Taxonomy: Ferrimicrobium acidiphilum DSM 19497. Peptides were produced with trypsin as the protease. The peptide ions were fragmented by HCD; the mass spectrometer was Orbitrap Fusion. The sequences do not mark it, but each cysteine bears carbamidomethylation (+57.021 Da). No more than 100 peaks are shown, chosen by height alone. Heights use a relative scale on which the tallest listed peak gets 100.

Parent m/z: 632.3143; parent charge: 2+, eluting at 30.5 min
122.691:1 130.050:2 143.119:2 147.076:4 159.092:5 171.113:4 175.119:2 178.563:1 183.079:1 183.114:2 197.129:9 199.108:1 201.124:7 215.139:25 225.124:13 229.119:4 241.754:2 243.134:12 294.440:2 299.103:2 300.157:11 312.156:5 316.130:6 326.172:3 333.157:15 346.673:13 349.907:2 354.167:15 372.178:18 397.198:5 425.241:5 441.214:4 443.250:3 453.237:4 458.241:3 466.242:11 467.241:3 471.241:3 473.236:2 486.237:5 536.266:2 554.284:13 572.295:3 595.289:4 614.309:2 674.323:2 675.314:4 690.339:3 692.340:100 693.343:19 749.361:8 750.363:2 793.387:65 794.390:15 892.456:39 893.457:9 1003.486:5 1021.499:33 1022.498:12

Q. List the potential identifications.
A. {"ELEVTPEGFSR": "very high"}

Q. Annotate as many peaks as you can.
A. 171.113: internal TP-CO, 175.119: y1, 183.114: internal VT-H2O, 199.108: internal TP, 201.124: internal VT, 215.139: a2, 225.124: b2-H2O, 229.119: internal EV, 243.134: b2, 346.673: y6++, 354.167: b3-H2O, 372.178: b3, 397.198: y7++, 443.250: a4, 453.237: b4-H2O, 466.242: y4, 467.241: y4 isotope, 471.241: b4, 554.284: b5-H2O, 572.295: b5, 595.289: y5, 674.323: y6-H2O, 675.314: y6-NH3, 692.340: y6, 693.343: y6 isotope, 793.387: y7, 794.390: y7 isotope, 892.456: y8, 893.457: y8 isotope, 1003.486: y9-H2O, 1021.499: y9, 1022.498: y9 isotope

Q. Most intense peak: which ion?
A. The ion y6 gives the peak at m/z 692.340; it corresponds to the last 6 residues (PEGFSR), charge 1+.

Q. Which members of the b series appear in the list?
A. b2, b3, b4 and b5.